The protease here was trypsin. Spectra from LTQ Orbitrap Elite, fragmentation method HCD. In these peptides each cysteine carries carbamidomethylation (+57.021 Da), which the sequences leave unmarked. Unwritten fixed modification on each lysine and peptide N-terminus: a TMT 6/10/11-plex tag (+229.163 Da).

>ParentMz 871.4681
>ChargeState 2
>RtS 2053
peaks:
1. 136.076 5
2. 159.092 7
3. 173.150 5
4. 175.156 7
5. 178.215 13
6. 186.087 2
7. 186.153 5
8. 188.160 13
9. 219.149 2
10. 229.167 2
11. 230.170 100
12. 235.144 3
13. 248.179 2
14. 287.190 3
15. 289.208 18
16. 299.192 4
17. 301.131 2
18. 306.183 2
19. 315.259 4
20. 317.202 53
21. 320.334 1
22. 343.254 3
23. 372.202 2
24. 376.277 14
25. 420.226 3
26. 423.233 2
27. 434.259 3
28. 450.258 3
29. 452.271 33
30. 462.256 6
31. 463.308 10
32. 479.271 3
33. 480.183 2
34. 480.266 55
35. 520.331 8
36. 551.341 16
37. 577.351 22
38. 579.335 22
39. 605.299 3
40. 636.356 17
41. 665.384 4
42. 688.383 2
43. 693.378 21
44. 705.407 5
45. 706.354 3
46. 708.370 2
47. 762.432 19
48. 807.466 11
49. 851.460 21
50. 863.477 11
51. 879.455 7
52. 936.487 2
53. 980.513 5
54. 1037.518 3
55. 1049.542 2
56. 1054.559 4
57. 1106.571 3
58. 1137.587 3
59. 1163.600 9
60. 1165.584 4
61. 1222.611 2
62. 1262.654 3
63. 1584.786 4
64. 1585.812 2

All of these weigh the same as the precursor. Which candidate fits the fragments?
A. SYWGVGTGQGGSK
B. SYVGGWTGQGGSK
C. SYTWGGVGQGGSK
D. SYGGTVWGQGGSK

The peptide is SYVGGWTGQGGSK (B).

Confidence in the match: 99%
Fragment assignments: 376.277 (y1); 463.308 (y2); 520.331 (y3); 577.351 (y4); 705.407 (y5); 762.432 (y6); 863.477 (y7); 1106.571 (y9); 1163.600 (y10); 1262.654 (y11); 317.202 (b1); 480.266 (b2); 579.335 (b3); 636.356 (b4); 693.378 (b5); 879.455 (b6); 980.513 (b7); 1037.518 (b8); 1165.584 (b9); 1222.611 (b10); 688.383 (y5-NH3); 423.233 (y7-H2O++); 462.256 (b2-H2O); 289.208 (a1); 452.271 (a2); 551.341 (a3); 665.384 (a5); 851.460 (a6); 1137.587 (a9); 186.087 (GQ internal); 301.131 (GGW internal); 136.076 (Imm-Y); 159.092 (Imm-W); 230.170 (cleaved tag)